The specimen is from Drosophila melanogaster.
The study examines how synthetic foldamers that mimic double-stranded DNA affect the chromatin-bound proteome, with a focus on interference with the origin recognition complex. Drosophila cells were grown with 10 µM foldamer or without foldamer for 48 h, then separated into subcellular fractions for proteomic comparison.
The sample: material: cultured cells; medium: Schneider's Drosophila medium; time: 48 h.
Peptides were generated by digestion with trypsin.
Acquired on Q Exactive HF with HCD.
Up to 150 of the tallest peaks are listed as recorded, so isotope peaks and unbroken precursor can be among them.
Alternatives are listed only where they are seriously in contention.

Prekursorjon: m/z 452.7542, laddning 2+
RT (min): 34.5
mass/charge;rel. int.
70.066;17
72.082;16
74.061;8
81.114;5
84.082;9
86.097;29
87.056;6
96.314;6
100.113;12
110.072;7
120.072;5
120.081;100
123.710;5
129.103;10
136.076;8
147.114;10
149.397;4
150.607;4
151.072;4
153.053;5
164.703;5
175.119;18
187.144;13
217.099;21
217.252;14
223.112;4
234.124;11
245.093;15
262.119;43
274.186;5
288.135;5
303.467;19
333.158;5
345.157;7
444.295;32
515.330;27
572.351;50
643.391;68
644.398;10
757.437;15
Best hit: FNAGAGIVR
Estimated probability: 99%
Modifications: none; Formula: C40H65N13O11; Calculated mass: 903.4926 Da; Precursor error: +1.3 ppm; Matched intensity: 68%; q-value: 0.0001; Precursor neutral mass: 903.494 Da; Order not shown by the fragments: G6-I7
Interpreted peaks: y1 at 175.119, y2 at 274.186, y4 at 444.295, y5 at 515.330, y6 at 572.351, y7 at 643.391, y8 at 757.437, b2 at 262.119, b3 at 333.158, b2-NH3 at 245.093, a2 at 234.124, immonium V at 72.082, immonium L/I at 86.097, immonium N at 87.056, immonium F at 120.081, y7 13C at 644.398